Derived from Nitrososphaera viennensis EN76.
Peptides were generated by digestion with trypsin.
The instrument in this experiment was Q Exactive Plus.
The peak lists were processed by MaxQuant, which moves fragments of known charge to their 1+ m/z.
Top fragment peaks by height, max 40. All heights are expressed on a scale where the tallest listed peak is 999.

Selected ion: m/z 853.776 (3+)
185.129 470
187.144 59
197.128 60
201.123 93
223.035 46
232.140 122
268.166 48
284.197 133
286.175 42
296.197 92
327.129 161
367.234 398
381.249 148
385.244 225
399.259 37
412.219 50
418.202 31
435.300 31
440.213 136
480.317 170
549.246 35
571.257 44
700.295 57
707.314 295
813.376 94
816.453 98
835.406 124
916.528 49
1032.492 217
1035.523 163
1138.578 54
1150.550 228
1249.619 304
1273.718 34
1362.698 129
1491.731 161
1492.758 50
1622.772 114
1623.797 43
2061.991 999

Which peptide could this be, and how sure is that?
ALVTLPDNLMEIVDSLKGTMGEGR
Est. probability: 0.99

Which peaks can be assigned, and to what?
mz,ion
185.13,b2
201.12,internal VT
232.14,y2
284.20,b3
327.13,internal PDN
367.23,b4-H2O
385.24,b4
418.20,y4
440.21,internal LPDN
480.32,b5-H2O
549.25,y5
571.26,internal PDNLM
700.30,internal PDNLME
707.31,y7
835.41,y8
1035.52,y10
1138.58,y21++
1150.55,y11
1249.62,y12
1362.70,y13
1491.73,y14
1622.77,y15
2061.99,y19

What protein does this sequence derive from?
Ribbon-helix-helix protein CopG domain-containing protein (NVIE_002570, A0A060HFU7), residues 5 to 28.

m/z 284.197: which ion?
m/z 284.197 is assigned as b3, that is, the first 3 residues (ALV), charge 1+.

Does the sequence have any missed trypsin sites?
The enzyme failed to cut after K17, giving a count of 1.